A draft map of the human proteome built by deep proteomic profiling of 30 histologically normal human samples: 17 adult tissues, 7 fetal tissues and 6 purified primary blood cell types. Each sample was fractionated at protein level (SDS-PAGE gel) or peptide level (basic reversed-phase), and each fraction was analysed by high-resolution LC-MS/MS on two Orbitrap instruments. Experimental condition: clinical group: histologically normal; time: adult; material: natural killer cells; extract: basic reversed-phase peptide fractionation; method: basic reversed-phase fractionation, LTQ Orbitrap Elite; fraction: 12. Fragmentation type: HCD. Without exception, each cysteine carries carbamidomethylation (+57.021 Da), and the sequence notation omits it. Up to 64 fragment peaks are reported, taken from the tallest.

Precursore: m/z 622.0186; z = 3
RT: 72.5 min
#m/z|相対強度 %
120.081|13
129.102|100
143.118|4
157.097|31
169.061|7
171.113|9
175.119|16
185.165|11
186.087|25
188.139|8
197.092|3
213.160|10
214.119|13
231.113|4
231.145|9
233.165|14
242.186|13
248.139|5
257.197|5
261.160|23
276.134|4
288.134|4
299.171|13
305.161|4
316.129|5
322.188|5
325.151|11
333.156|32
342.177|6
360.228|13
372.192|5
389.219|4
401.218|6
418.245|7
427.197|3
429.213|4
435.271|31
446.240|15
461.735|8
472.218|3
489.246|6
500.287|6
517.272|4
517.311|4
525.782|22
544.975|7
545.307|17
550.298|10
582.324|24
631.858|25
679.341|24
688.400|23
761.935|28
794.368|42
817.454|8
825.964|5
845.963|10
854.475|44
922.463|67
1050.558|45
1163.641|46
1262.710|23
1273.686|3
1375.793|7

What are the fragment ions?
175.119 → y1 +R
322.188 → y2 +F
435.271 → y3 +L
550.298 → y4 +D
679.341 → y5 +E
794.368 → y6 +D
922.463 → y7 +K
461.735 → y7²⁺
1050.558 → y8 +K
525.782 → y8²⁺
1163.641 → y9 +L
582.324 → y9²⁺
1262.710 → y10 +V
631.858 → y10²⁺
1375.793 → y11 +L
688.400 → y11²⁺
761.935 → y12²⁺ +F
825.964 → y13²⁺ +Q
854.475 → y14²⁺ +G
157.097 → b1 +(carb)-L
214.119 → b2 +G
342.177 → b3 +Q
489.246 → b4 +F
305.161 → y2-NH3
418.245 → y3-NH3
517.272 → y8-NH3²⁺
817.454 → y13-NH3²⁺
845.963 → y14-NH3²⁺
325.151 → b3-NH3
472.218 → b4-NH3
129.102 → a1
185.165 → internal LV-CO
186.087 → internal GQ
213.160 → internal LV
233.165 → internal FL-CO
242.186 → internal LK
248.139 → internal QF-CO
257.197 → internal KK
261.160 → internal FL
276.134 → internal QF
333.156 → internal GQF
360.228 → internal FLV
389.219 → internal QFL
446.240 → internal GQFL
120.081 → imm(F)

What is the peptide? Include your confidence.
(carb)-LGQFLVLKKDEDLFR
Confidence in the match: 99%
Next best: none

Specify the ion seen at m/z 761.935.
m/z 761.935, ion y12²⁺, the last 12 residues (FLVLKKDEDLFR), charge 2+.

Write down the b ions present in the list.
b1, b2, b3 and b4.